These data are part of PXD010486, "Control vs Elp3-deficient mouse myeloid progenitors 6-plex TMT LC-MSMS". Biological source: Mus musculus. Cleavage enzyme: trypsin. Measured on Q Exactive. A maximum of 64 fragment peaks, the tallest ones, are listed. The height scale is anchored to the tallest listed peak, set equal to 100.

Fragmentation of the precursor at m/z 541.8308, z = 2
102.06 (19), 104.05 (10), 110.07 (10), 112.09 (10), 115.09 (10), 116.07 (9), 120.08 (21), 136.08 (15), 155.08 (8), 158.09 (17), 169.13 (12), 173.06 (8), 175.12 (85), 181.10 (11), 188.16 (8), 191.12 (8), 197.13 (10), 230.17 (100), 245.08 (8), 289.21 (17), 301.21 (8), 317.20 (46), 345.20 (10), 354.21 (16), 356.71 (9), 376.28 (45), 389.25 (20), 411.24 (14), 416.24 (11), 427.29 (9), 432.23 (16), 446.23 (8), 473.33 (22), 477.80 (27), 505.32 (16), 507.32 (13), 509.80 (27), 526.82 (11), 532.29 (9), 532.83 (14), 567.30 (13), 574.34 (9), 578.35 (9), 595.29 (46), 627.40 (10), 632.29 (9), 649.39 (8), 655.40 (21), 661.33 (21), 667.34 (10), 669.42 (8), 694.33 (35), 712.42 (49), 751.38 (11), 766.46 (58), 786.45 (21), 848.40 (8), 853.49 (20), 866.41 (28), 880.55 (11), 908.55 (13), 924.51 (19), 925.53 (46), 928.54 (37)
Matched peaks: 175.12 is y1 +R, 766.46 is y7, 317.20 is b1 +[TMT6plex]-S, 655.40 is b4 +PQL, 712.42 is b5 +G, 158.09 is y1-NH3, 354.21 is y3-NH3, 411.24 is y4-NH3, 289.21 is a1, 627.40 is a4, 532.83 is prec-H2O++, 112.09 is immonium R-NH3, 230.17 is cleaved tag
Best match: [TMT6plex]-SPQLGPVR [firm]
Modifications: a TMT 6/10/11-plex tag on the N-terminus; Molecular formula: C45[13C]4H84N13[15N]O13; Error: +2.2 ppm; Bond coverage: 4 of 7; Protein: Proliferation marker protein Ki-67 (Mki67, E9PVX6); Residues: 1587-1594; Protein's organism: Mus musculus; Order not fixed by the main ion series: P2-L4, P6-V7